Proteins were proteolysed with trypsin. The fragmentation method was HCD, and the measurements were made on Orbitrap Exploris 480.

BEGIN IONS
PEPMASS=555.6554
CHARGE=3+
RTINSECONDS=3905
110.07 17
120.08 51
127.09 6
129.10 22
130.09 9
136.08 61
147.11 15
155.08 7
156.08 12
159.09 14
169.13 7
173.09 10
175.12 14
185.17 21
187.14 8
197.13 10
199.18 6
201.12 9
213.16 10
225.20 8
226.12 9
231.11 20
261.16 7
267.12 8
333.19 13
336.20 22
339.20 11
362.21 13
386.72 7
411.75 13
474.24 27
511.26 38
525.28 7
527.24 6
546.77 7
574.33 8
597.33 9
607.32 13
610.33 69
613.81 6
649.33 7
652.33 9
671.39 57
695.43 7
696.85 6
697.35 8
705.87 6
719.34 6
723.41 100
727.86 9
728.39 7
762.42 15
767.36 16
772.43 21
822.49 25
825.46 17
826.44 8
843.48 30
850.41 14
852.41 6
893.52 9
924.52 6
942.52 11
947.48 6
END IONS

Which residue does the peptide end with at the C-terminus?
Lysine, K.

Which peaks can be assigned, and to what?
723.41 b7, 610.33 b6, 671.39 y6, 511.26 b5, 843.48 y8, 822.49 b8, 129.10 y1-H2O, 336.20 y6++, 185.17 internal-VL-CO, 772.43 y7, 825.46 y8-H2O, 147.11 y1, 159.09 immonium W, 333.19 y2, 362.21 b7++, 411.75 b8++, 339.20 internal-PGAL, 173.09 internal-AT, 213.16 internal-VL, 130.09 y1-NH3, 226.12 internal-PGA, 893.52 b9, 574.33 y5, 826.44 y8-NH3, 386.72 y7++, 155.08 internal-PG, 127.09 internal-PG-CO, 924.52 y9-H2O

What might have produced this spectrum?
RPAADVLVATPGALWK
Assignment confidence: high